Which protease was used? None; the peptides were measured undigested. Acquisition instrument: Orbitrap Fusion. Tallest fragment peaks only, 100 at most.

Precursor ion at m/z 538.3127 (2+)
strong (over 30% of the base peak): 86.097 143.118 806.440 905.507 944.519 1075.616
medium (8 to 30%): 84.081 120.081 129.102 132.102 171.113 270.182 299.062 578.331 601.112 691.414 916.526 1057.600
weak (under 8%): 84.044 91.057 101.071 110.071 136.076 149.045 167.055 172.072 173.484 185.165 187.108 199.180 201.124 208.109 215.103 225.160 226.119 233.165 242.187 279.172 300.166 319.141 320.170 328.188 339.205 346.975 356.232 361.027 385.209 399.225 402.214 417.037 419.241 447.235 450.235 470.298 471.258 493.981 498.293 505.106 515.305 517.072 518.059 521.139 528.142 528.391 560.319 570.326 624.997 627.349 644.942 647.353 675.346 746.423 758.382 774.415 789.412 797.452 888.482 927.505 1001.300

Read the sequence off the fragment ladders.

Neutral precursor mass: 1074.611 Da, from m/z 538.3127 at charge 2+.

The y ladder begins at 19.018 (water plus a proton) and is read from the C-terminus:
y1 132.102: +113.084 = L/I
y2 279.172: +147.070 = F
y4 450.235: +171.063 = a gap (could be G + N, in either order)
y5 578.331: +128.096 = K
y6 691.414: +113.083 = L/I
y7 806.440: +115.026 = D
y8 905.507: +99.067 = V
The whole peptide (MH+) lies 170.11 above the last y ion, matching a gap (could be A + V, or G + L/I, in either order)

The b series is read from the N-terminus and starts from a proton (1.007):
b2 171.113: +170.106 = a gap (could be A + V, or G + L/I, in either order)
b3 270.182: +99.069 = V
b4 385.209: +115.027 = D
b5 498.293: +113.084 = L/I
b ion 797.452: +299.159 = a gap (could be L/I + W, in either order)
b ion 944.519: +147.067 = F
Step from the last b ion to MH+ less water: 113.09 = L/I

Putting the steps together: [170.106 Da]VDLK[171.063 Da]FL. This is not a full sequence. L is written for L/I.

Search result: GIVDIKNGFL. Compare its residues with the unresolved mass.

Gap 170.106 -> GI (170.106)
Gap 171.063 -> NG (171.064)
Its calculated mass is 1074.607 Da, and the precursor gives 1074.611.

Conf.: 0.99
Ions assigned: 84.081 is K-17 immonium, 86.097 is L/I immonium, 120.081 is F immonium, 132.102 is y1, 143.118 is a2, 171.113 is b2, 172.072 is internal NG, 187.108 is internal VD-28, 215.103 is internal VD, 242.187 is a3, 270.182 is b3, 279.172 is y2, 300.166 is internal KNG, 319.141 is internal NGF, 328.188 is internal IVD, 356.232 is internal IKN, 385.209 is b4, 447.235 is internal KNGF, 450.235 is y4, 470.298 is a5, 471.258 is internal DIKN, 498.293 is b5, 578.331 is y5, 691.414 is y6, 789.412 is y7-17, 797.452 is b8, 806.440 is y7, 888.482 is y8-17, 905.507 is y8, 916.526 is a9, 944.519 is b9, 1075.616 is prec